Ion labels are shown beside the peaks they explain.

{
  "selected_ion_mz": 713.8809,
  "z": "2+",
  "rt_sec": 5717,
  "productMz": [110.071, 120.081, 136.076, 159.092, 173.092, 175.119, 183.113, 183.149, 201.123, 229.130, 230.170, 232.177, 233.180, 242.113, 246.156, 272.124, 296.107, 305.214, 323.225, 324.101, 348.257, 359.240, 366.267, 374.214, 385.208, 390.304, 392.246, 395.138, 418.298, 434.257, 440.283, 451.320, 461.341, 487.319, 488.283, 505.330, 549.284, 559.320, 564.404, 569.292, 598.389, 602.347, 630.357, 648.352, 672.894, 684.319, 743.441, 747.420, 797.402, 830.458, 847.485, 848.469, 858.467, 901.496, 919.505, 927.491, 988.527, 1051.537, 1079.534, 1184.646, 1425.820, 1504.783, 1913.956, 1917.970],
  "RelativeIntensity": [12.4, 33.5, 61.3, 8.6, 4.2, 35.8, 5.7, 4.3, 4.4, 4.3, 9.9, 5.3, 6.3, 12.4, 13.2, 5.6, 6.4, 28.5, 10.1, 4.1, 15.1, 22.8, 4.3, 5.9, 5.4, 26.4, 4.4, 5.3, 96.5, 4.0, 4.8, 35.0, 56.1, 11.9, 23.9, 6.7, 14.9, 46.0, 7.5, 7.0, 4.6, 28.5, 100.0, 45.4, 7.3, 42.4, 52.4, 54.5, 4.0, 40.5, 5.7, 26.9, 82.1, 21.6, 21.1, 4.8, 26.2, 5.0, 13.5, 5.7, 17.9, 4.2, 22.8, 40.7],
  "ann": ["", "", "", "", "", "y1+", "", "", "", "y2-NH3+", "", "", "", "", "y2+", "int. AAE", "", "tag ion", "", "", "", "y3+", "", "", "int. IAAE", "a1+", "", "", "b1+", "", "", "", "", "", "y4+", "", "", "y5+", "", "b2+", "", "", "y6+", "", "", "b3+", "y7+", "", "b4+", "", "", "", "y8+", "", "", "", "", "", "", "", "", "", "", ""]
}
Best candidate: (tmtpro)-IC(triox)DIAAELAR (very likely, 90%)
Error: +1.0 ppm; Intensity explained: 44%; Bonds covered: 9 of 9; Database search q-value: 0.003

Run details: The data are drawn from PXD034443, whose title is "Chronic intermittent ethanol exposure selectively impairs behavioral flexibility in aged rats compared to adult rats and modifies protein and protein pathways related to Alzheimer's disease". Sample origin: Rattus norvegicus. The sample was digested using trypsin. Spectrometer: Q Exactive HF.